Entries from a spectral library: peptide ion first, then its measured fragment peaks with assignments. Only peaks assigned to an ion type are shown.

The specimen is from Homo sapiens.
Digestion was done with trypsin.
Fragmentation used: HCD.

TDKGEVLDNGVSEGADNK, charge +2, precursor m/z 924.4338
129.10	999	y1-H2O
130.09	67	y1-NH3
147.11	95	y1
244.13	199	y2-NH3
261.16	810	y2
286.14	48	int(GEV)
327.16	89	b3-H2O
345.18	168	b3
376.18	216	y3
384.19	75	b4-H2O
402.19	86	b4
504.24	410	y5
513.23	54	b5-H2O
531.24	440	b5
602.31	102	a6
630.31	554	b6
633.28	227	y6
720.31	710	y7
743.40	313	b7
816.39	482	y16++
841.38	64	b8-NH3
858.42	328	b8
876.40	406	y9
915.43	255	prec-H2O++
915.92	517	prec-NH3++
990.44	528	y10
1105.47	560	y11
1128.55	296	b11
1218.56	633	y12
1317.64	410	y13
1503.70	436	y15
1587.71	238	b16
Estimated confidence: very strong, 99%